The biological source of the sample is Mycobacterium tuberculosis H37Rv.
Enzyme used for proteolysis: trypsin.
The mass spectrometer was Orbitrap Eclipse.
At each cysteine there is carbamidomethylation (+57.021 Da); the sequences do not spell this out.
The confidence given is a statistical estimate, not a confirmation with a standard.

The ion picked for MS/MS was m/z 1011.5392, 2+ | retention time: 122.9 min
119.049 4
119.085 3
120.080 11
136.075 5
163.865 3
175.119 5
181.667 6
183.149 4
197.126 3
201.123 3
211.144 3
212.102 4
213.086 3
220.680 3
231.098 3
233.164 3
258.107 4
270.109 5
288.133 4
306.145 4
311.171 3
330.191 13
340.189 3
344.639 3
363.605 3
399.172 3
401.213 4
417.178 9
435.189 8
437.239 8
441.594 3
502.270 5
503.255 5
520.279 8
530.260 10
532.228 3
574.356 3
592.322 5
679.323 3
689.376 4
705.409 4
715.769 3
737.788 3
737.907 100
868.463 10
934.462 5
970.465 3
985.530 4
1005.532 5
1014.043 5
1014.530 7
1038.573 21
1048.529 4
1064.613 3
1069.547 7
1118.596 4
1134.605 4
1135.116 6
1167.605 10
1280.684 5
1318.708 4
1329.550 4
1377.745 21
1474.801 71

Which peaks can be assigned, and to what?
* 737.907 = y14²⁺
* 1474.801 = y14
* 1038.573 = y10
* 1377.745 = y13
* 120.080 = imm F
* 530.260 = b5-H2O
* 1167.605 = y11
* 868.463 = y8
* 417.178 = b4-H2O
* 435.189 = b4
* 437.239 = int(ELPP)
* 136.075 = imm Y
* 175.119 = y1
* 592.322 = y6
* 1280.684 = y12
* 689.376 = y13²⁺
* 306.145 = b3
* 183.149 = int(LP-CO)
* 705.409 = y7
* 288.133 = b3-H2O
* 231.098 = int(TE)
* 340.189 = int(ELP)
* 213.086 = int(TE-H2O)
* 211.144 = int(LP)

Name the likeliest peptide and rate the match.
FGTELPPLEGIYLAAFAGR [0.99]

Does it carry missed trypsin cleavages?
None present.

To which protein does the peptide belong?
Phenolphthiocerol/phthiocerol polyketide synthase subunit B (ppsB, P9WQE5), residues 1223 to 1241.

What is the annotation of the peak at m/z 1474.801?
At m/z 1474.801 the ion is y14, which denotes the last 14 residues (PPLEGIYLAAFAGR), charge 1+.

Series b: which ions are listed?
b3 and b4.